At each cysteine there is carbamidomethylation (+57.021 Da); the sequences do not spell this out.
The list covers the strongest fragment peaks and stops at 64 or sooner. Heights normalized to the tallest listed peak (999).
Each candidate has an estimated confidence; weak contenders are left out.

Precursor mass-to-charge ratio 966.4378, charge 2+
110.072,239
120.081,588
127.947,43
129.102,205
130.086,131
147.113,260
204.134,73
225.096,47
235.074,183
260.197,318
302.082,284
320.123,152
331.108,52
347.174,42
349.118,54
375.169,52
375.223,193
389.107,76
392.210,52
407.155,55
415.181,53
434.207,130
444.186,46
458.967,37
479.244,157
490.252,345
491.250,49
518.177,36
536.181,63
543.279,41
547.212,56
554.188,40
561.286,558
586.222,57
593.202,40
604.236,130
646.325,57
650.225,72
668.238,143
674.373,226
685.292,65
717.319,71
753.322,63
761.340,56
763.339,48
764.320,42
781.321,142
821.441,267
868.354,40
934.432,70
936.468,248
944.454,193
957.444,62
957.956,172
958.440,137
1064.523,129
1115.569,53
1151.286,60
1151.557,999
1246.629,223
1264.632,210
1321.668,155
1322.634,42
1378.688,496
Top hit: DGFSM[Oxidation]GGISQDFLADDIK (99%)
Mods: oxidation on M5 | Elemental formula: C83H126N20O31S | Monoisotopic mass: 1930.8619 Da | Share of listed intensity explained: 75% | Backbone bonds with an ion: 15 of 17 | Protein match: Regulator of nonsense transcripts 1 homolog (UPF1, Q9FJR0) | Neutral mass: 1930.861 Da
Ions assigned: 120.08 imm. F, 129.10 y1-H2O+, 130.09 y1-NH3+, 147.11 y1+, 235.07 int. SM[Oxidation], 260.20 y2+, 320.12 b3+, 349.12 int. SM[Oxidation]GG, 375.17 int. M[Oxidation]GGI, 375.22 y3+, 407.16 b4+, 415.18 int. LADD, 490.25 y4+, 536.18 b5-H2O+, 543.28 y5-H2O+, 547.21 b6-CH4SO+, 554.19 b5+, 561.29 y5+, 593.20 b6-H2O+, 604.24 b7-CH4SO+, 650.23 b7-H2O+, 668.24 b7+, 674.37 y6+, 717.32 b8-CH4SO+, 753.32 a8+, 781.32 b8+, 821.44 y7+, 868.35 b9+, 936.47 y8+, 957.44 prec-H2O++, 1064.52 y9+, 1151.56 y10+, 1246.63 y11-H2O+, 1264.63 y11+, 1321.67 y12+, 1378.69 y13+

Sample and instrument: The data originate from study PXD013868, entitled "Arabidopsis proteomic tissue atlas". Derived from Arabidopsis thaliana. Sample conditions: strain: Columbia-0; genotype: wild type. Digestion of the proteins employed trypsin. Fragmentation by HCD; spectra measured on Q Exactive HF.